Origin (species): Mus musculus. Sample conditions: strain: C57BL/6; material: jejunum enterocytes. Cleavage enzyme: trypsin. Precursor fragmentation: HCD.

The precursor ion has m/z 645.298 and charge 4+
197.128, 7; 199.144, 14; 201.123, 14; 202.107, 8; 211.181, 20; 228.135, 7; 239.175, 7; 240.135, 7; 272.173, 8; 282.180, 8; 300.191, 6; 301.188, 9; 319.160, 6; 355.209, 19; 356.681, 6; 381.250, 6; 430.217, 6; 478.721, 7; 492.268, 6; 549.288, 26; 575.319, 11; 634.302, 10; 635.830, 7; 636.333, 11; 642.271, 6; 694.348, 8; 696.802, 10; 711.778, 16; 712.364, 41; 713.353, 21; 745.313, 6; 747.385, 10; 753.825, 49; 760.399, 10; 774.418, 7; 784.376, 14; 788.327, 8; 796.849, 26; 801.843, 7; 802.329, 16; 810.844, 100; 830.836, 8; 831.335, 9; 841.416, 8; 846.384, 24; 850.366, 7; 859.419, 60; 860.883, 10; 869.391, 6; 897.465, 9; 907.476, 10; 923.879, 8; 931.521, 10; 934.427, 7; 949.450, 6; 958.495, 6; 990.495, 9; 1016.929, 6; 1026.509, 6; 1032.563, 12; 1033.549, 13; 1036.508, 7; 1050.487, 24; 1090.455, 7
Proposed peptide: VVTVFSVADGYSENNVFYGHHAK + a calcium ion in place of two protons (+37.947 Da) (site open)
Estimated confidence: high, 90%
Source protein: WD repeat-containing protein 1 (Wdr1, O88342); Protein's organism: Mus musculus; Neutral mass: 2577.163 Da
Fragment ions:
355.209 → y3+
492.268 → y4+
549.288 → y5+
712.364 → y6+
356.681 → y6++
859.419 → y7+
430.217 → y7++
958.495 → y8+
802.329 → y13++
830.836 → y14++
923.879 → y16++
1016.929 → y18++
1090.455 → y19++
199.144 → b2+
300.191 → b3+
201.123 → y2-NH3+
282.180 → b3-H2O+
381.250 → b4-H2O+
831.335 → y14++ 13C